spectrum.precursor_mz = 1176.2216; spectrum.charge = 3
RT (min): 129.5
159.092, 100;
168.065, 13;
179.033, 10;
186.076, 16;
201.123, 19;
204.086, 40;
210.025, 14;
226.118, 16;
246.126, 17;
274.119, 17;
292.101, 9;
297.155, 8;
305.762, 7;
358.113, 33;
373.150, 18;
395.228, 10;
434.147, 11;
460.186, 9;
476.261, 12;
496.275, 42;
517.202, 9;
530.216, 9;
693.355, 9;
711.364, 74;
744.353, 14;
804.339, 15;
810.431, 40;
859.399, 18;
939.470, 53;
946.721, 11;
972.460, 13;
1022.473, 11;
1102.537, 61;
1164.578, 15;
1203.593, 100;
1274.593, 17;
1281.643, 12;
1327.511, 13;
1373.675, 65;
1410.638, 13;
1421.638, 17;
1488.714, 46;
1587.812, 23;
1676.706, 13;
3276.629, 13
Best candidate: GEWSC[Carbamidomethyl]IAYSQLKDQC[Carbamidomethyl]IVDGLTYEVSQTFTK
Assignment confidence: 90%
Other candidates: none
Modified residues: carbamidomethylation on C5 and carbamidomethylation on C15
Chemical formula: C155H236N38O52S2
Monoisotopic mass: 3525.6432 Da
Explained intensity: 63%
Fragment annotation:
159.092	immonium W
1203.593	y10
711.364	y6
1373.675	y12
1102.537	y9
939.470	y8
1488.714	y13
496.275	y4
810.431	y7
373.150	b3
274.119	int WS
1164.578	y20-NH3^2
804.339	b7
434.147	int WSC[Carbamidomethyl]
395.228	y3
693.355	y6-H2O
517.202	int DQC[Carbamidomethyl]I
460.186	b4

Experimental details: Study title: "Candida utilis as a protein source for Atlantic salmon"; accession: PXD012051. organism=Salmo salar. Digestion protease: trypsin. The mass spectrometer was Q Exactive.